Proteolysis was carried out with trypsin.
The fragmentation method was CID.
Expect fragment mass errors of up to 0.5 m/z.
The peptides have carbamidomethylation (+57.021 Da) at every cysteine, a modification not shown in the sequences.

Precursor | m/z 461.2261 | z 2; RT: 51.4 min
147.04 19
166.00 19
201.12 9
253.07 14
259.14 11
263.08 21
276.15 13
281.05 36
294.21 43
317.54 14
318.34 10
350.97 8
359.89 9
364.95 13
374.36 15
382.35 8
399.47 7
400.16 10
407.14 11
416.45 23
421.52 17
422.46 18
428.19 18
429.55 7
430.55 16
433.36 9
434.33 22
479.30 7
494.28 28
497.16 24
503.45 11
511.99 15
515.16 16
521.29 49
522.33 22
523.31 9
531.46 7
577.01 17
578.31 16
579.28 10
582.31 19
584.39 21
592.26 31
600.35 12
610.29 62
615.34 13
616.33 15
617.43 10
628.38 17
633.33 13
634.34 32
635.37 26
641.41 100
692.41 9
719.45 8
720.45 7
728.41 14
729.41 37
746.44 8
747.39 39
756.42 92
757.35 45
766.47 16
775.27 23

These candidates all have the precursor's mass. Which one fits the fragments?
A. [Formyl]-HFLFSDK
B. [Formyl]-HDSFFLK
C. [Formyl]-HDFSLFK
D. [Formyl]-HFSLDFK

Option C: [Formyl]-HDFSLFK. How many b and y ions match? 4 for A, 8 for B, 12 for C and 8 for D.

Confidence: high
Identified fragments: 147.04 is y1+ | 166.00 is b1+ | 253.07 is a2+ | 263.08 is b2-H2O+ | 276.15 is y2-H2O+ | 281.05 is b2+ | 294.21 is y2+ | 400.16 is a3+ | 407.14 is y3+ | 428.19 is b3+ | 494.28 is y4+ | 497.16 is b4-H2O+ | 515.16 is b4+ | 610.29 is b5-H2O+ | 641.41 is y5+ | 756.42 is y6+ | 757.35 is y6+ 13C | 775.27 is b6+